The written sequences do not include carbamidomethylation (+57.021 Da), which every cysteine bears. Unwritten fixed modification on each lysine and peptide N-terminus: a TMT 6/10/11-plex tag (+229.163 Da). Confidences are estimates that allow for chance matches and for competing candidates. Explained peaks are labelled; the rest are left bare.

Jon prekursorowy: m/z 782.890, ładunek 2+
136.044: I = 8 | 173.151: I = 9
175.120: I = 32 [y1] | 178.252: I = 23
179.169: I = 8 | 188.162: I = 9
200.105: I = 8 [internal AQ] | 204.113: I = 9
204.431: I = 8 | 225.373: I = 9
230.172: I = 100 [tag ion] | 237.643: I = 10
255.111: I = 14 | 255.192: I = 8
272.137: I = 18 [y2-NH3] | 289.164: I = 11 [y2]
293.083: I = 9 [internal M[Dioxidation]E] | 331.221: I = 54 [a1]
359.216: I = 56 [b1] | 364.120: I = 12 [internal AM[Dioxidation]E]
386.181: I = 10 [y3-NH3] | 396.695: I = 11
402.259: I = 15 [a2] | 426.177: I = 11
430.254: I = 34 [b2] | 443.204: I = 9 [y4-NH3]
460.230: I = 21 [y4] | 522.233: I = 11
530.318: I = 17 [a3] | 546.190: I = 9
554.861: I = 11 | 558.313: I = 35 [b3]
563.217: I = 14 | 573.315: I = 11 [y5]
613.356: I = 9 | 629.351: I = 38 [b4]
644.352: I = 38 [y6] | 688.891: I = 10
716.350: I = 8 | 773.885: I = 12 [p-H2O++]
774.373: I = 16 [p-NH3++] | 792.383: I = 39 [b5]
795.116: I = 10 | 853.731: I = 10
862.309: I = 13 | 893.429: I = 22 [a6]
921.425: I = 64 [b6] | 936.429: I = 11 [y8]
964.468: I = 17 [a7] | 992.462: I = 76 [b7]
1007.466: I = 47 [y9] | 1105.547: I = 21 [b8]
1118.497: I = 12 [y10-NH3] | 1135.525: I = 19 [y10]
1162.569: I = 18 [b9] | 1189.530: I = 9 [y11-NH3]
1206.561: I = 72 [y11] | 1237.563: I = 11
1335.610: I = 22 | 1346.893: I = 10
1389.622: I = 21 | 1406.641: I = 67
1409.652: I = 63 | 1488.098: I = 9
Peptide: EAQAM[Dioxidation]EALGNNR
Confidence: highly likely, 90%
Share of listed intensity explained: 69%
Neutral mass: 1563.765 Da
Order taken from the database: none

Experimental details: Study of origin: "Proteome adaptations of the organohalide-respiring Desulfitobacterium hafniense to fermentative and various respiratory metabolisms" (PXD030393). The analysed material came from Desulfitobacterium hafniense DCB-2. The sample: strain: DCB-2; material: cells; extract: OFF-Gel peptide fraction; fraction: 02. Proteins were cut into peptides with trypsin. For these measurements the instrument was Orbitrap Fusion Lumos and fragmentation was done by HCD.